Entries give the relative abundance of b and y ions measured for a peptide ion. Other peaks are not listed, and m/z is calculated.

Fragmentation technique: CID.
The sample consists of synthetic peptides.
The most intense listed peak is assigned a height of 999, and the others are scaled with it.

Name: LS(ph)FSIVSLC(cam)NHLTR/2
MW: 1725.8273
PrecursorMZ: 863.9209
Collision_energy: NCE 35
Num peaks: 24
276.167 70 y2
389.251 110 y3
428.158 20 b3
500.753 10 y8++
526.310 130 y4
550.287 40 y9++
606.830 60 y10++
640.353 170 y5
650.346 80 y11++
723.880 340 y12++
726.341 10 b12++
727.343 10 b6
776.865 10 b13++
800.383 519 y6
814.375 350 b7
913.467 230 y7
1000.499 999 y8
1099.568 529 y9
1201.532 10 b10
1212.652 70 y10
1299.684 50 y11
1338.591 10 b11
1451.675 20 b12
1552.723 10 b13

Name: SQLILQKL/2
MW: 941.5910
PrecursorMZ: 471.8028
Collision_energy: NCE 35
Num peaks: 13
216.098 659 b2
260.197 360 y2
329.182 500 b3
388.255 190 y3
406.255 380 b7++
428.287 30 y7++
442.266 500 b4
501.340 609 y4
555.350 260 b5
614.424 549 y5
683.409 460 b6
727.508 999 y6
811.504 230 b7

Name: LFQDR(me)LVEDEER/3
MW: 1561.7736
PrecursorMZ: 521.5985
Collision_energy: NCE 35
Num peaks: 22
261.160 80 b2
304.162 30 y2
388.675 20 y6++
389.218 20 b3
394.227 50 b6++
433.204 20 y3
443.761 150 b7++
445.217 10 y7++
504.245 10 b4
508.282 50 b8++
530.275 10 y8++
548.231 70 y4
565.796 10 b9++
587.789 140 y9++
630.317 20 b10++
651.818 999 y10++
674.362 10 b5
677.274 240 y5
725.352 120 y11++
776.342 40 y6
787.446 40 b6
886.515 20 b7

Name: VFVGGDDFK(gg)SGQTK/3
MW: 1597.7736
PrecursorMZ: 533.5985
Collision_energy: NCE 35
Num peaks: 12
247.144 180 b2
248.160 20 y2
346.213 40 b3
381.709 20 y6++
433.241 10 y4
455.243 30 y7++
512.757 10 y8++
520.273 50 y5
598.781 40 y10++
627.291 290 y11++
676.826 999 y12++
750.360 70 y13++